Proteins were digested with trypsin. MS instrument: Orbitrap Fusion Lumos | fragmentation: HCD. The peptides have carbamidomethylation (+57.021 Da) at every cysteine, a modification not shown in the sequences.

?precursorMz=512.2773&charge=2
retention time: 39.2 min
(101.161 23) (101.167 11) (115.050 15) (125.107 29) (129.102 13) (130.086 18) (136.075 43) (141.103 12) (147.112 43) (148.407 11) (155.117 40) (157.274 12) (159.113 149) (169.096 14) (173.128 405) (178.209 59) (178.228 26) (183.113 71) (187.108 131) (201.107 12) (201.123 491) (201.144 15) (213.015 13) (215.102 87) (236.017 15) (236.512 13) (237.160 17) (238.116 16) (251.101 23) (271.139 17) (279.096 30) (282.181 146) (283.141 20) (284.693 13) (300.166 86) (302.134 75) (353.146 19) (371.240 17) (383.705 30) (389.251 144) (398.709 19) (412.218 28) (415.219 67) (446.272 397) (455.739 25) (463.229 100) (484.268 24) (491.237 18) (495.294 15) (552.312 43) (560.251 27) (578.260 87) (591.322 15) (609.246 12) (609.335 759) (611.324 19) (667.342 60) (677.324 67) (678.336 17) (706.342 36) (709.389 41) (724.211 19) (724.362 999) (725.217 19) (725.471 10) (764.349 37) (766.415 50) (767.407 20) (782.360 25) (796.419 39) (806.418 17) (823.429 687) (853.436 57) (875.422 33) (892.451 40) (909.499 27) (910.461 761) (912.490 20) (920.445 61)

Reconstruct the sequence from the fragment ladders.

Neutral precursor mass: 1022.540 Da, from m/z 512.2773 at charge 2+.

From a start of water plus a proton (19.018), the y ions read from the C-terminal end:
y1 147.112: +128.094 = K
y 389.251: +242.139 = a gap, perhaps E + L/I, or K + N
y 446.272: +57.021 = G
y 609.335: +163.063 = Y
y 724.362: +115.027 = D
y 823.429: +99.067 = V
y 910.461: +87.032 = S
Last y -> MH+ (whole peptide): 113.09 = L/I

With a proton (1.007) as the starting point, the b ladder from the N-terminus reads:
b2 201.123: +200.116 = a gap, perhaps L/I + S, or T + V
b4 415.219: +214.096 = a gap, perhaps D + V

Together the steps give LSVDYG<gap 242.139>K, with each open stretch written as its mass. Each L may be isoleucine.

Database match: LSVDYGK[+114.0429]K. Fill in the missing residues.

The gap of 242.139 is K[+114.0429], calculated 242.138.
The whole peptide comes to 1022.540 Da, against 1022.540 measured.

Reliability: 0.99
Labelled peaks: 724.362 -> y(5), 910.461 -> y(7), 609.335 -> y(4), 823.429 -> y(6), 201.123 -> b(2), 173.128 -> a(2), 446.272 -> y(3), 159.113 -> internal-SV-CO, 282.181 -> b(3)-H2O, 389.251 -> y(2), 187.108 -> internal-SV, 463.229 -> internal-YGK[+114.0429], 578.260 -> internal-DYGK[+114.0429], 215.102 -> internal-VD, 300.166 -> internal-GK[+114.0429], 302.134 -> internal-SVD, 183.113 -> b(2)-H2O, 415.219 -> b(4), 136.075 -> imm. Y, 147.112 -> y(1), 892.451 -> y(7)-H2O, 279.096 -> internal-DY, 412.218 -> y(6)^2, 455.739 -> y(7)^2, 251.101 -> internal-DY-CO, 130.086 -> y(1)-NH3, 371.240 -> y(2)-H2O, 591.322 -> y(4)-H2O, 169.096 -> internal-SV-H2O, 129.102 -> y(1)-H2O